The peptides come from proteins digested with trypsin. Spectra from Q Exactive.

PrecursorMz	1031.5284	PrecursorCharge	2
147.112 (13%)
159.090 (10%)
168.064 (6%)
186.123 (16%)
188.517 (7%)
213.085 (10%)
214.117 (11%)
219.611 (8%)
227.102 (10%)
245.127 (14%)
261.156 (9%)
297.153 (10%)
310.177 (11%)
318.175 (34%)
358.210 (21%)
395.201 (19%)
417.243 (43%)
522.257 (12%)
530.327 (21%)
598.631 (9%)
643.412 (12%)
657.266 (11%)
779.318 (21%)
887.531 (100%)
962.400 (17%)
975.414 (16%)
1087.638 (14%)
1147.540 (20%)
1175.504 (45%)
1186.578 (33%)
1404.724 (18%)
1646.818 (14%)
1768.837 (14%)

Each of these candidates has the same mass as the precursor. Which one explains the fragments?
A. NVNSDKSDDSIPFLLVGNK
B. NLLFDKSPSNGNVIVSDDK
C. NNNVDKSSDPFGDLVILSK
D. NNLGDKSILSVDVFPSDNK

Option A: NVNSDKSDDSIPFLLVGNK. The b and y ion matches total 11 for A, 2 for B, 1 for C and 2 for D.

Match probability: 99%
Fragment annotation: 147.112: y1, 186.123: a2, 214.117: b2, 245.127: int PF, 261.156: y2, 318.175: y3, 358.210: int IPF, 417.243: y4, 530.327: y5, 643.412: y6, 887.531: y8, 1087.638: y10, 1175.504: b11, 1404.724: y13